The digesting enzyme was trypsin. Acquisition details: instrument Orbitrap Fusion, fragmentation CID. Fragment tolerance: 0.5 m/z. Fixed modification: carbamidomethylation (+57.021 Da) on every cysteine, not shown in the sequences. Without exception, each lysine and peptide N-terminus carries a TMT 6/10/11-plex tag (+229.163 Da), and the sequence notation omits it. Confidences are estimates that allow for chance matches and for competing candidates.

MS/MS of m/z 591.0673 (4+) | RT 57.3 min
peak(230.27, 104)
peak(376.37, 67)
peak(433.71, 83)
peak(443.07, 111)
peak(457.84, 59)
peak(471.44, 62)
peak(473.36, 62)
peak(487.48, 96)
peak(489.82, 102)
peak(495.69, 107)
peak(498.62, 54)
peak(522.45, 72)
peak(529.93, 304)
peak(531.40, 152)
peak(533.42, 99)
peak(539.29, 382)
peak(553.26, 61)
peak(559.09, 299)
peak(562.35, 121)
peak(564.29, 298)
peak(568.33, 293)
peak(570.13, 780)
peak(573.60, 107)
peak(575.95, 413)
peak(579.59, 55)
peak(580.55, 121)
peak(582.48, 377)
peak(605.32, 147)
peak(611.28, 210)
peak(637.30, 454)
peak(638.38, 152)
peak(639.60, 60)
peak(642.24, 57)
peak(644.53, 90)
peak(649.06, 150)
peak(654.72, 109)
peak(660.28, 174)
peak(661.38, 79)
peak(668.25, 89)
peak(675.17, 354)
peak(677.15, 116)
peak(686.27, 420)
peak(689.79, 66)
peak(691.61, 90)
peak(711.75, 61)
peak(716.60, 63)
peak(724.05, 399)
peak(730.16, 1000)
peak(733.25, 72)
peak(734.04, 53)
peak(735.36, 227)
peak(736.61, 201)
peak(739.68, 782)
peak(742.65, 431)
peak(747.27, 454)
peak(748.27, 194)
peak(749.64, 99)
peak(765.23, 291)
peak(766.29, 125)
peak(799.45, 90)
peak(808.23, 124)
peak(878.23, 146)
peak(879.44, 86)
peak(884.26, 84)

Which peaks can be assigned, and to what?
660.28 y(5) | 747.27 y(6) | 884.26 y(7) | 686.27 y(9)²⁺ | 742.65 y(10)²⁺ | 575.95 y(12)³⁺ | 637.30 b(3) | 765.23 b(4) | 675.17 b(7)²⁺ | 739.68 b(8)²⁺ | 808.23 b(9)²⁺ | 539.29 b(9)³⁺ | 642.24 y(5)-H2O | 638.38 b(3) iso1 | 661.38 y(5) iso1 | 766.29 b(4) iso1

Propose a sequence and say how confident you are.
EYDQLLKEHSELQDR
Estimated confidence: 0.99

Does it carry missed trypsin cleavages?
1; cleavage was missed after K7.

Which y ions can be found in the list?
y5, y6, y7, y9, y10 and y12.

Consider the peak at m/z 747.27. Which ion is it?
Identity of m/z 747.27: y(6) - the last 6 residues (SELQDR), charge 1+.

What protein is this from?
B-cell receptor-associated protein 29 (BCAP29, Q9UHQ4), residues 218 to 232.